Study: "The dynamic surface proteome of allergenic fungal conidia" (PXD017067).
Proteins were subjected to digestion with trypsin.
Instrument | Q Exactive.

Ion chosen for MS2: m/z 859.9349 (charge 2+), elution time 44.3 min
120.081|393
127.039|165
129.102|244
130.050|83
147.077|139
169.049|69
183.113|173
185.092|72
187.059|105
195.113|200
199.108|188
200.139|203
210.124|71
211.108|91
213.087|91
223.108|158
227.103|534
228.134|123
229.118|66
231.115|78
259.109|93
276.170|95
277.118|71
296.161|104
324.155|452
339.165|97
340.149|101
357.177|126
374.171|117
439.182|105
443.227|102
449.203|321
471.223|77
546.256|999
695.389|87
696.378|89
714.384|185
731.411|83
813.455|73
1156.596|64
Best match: QVEFKVVEVDPPEFG, 0.90
Molecular formula: C80H119N17O25; Precursor mass error: -0.6 ppm; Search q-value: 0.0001; Specificity: one end was not made by the enzyme; Residues the ladder does not order: Q1-V2, F4-V6, V7-D10, P12-E13, F14-G15
Interpreted peaks: 120.08 [imm F] | 185.09 [int(DP-CO)] | 195.11 [int(PP)] | 199.11 [int(PE-CO)] | 200.14 [a2] | 210.12 [b2-H2O] | 211.11 [b2-NH3] | 213.09 [int(DP)] | 223.11 [y2] | 227.10 [int(PE)] | 228.13 [b2] | 229.12 [int(VE)] | 259.11 [int(EF-H2O)] | 276.17 [int(FK)] | 277.12 [int(EF)] | 324.16 [int(PPE)] | 339.17 [b3-H2O] | 340.15 [b3-NH3] | 357.18 [b3] | 374.17 [int(PEF)] | 439.18 [int(DPPE)] | 449.20 [y4] | 471.22 [int(PPEF)] | 546.26 [y5] | 714.38 [b6-NH3] | 731.41 [b6] | 813.46 [b7-NH3] | 1156.60 [b10-NH3]